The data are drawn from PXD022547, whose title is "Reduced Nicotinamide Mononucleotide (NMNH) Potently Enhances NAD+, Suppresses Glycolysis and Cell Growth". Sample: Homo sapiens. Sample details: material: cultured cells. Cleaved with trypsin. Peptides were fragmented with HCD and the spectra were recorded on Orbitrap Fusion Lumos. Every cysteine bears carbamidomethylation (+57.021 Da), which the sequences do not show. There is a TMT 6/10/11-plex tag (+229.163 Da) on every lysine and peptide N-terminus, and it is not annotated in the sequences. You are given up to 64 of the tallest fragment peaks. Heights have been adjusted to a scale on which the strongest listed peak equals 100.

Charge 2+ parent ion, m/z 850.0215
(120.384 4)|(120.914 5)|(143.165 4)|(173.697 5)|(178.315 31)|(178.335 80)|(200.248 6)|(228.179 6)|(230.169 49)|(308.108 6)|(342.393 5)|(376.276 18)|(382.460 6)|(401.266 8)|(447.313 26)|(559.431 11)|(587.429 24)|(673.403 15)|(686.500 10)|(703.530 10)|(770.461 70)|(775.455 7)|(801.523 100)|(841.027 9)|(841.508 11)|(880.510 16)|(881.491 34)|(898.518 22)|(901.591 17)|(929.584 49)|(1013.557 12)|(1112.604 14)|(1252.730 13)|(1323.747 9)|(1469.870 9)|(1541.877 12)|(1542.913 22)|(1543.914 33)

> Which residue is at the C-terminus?
Residue: lysine (K).

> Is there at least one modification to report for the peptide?
Negative.

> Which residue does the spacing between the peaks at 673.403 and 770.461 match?
Gap 97.058: proline (P), residue mass 97.053.

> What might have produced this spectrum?
KVDQPPEAK
Chance of being right: 99%
Competing matches: nothing close

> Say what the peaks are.
230.169 = tag ion | 376.276 = y1 | 447.313 = y2 | 559.431 = a1 | 587.429 = b1 | 673.403 = y4 | 686.500 = b2 | 770.461 = y5 | 801.523 = b3 | 841.027 = parent-H2O++ | 841.508 = parent-NH3++ | 880.510 = y6-H2O | 881.491 = y6-NH3 | 898.518 = y6 | 901.591 = a4 | 929.584 = b4 | 1013.557 = y7 | 1112.604 = y8 | 1252.730 = b7

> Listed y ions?
y1, y2, y4, y5, y6, y7 and y8.

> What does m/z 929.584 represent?
m/z 929.584, ion b4, the first 4 residues (KVDQ), charge 1+.